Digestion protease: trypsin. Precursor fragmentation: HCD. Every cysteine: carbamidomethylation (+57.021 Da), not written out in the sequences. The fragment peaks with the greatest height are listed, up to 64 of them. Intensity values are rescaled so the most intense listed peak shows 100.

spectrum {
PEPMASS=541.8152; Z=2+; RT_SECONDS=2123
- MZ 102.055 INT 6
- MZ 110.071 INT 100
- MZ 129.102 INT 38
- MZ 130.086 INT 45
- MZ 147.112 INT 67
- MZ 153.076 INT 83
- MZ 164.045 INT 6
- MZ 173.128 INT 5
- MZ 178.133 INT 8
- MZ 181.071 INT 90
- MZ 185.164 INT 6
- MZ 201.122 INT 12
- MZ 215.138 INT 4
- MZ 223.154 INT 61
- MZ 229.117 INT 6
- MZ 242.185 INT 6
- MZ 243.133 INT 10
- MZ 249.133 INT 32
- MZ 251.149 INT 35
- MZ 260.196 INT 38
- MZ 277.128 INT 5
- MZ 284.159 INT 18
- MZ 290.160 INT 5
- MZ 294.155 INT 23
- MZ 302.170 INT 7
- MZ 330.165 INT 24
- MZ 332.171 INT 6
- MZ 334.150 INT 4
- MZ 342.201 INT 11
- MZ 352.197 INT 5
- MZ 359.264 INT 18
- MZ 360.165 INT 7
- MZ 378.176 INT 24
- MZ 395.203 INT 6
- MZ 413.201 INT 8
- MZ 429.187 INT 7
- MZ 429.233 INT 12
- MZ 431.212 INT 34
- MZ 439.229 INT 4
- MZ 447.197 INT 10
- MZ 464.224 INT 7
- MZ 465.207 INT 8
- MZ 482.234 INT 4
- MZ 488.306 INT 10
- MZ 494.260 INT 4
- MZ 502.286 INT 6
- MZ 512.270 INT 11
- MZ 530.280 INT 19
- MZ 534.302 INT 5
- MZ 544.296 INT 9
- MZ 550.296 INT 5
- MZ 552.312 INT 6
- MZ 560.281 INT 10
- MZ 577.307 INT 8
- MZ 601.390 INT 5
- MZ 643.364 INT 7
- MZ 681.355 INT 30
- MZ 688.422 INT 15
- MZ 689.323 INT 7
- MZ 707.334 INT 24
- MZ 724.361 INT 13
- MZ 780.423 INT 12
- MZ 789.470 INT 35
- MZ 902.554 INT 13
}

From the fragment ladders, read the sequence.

Precursor record: m/z 541.8152 | charge 2+ | neutral mass 1081.616 Da.

y ladder as read from the C-terminus, with water plus a proton (19.018) as the base:
y1 147.112: +128.094 = K
y2 260.196: +113.084 = L/I
y3 359.264: +99.068 = V
y4 488.306: +129.042 = E
y5 601.390: +113.084 = L/I
y6 688.422: +87.032 = S
y7 789.470: +101.048 = T
y8 902.554: +113.084 = L/I
From the final y ion to the whole peptide (MH+): 180.07 = H with the terminal +43.01

b series from the N-terminal end, starting value H+ (1.007):
b1 181.071: +180.064 = H with the terminal +43.01
b2 294.155: +113.084 = L/I
b3 395.203: +101.048 = T
b4 482.234: +87.031 = S
b6 724.361: +242.127 = tentatively E + L/I, or K + N, order unknown
Spacing between the final b ion and MH+ minus water: 340.25 = residues left unassigned

Match = [Carbamyl]-HITSLEVIK, mass (calc.) = 1081.613 Da. The mass differences alone cannot distinguish L from I.

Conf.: 0.99
Peak identities: immonium E (102.06) | immonium H (110.07) | y1-H2O (129.10) | y1-NH3 (130.09) | y1 (147.11) | a1 (153.08) | int SL-CO (173.13) | b1 (181.07) | int SL (201.12) | int IT (215.14) | int EV (229.12) | y2-H2O (242.19) | int LE (243.13) | y2 (260.20) | int ITS-H2O (284.16) | b2 (294.16) | int ITS (302.17) | int SLE (330.17) | int LEV (342.20) | y3 (359.26) | b3 (395.20) | int SLEV (429.23) | int TSLE (431.21) | b4-H2O (464.22) | b4 (482.23) | y4 (488.31) | b5-H2O (577.31) | y5 (601.39) | y6 (688.42) | b6 (724.36) | y7 (789.47) | y8 (902.55)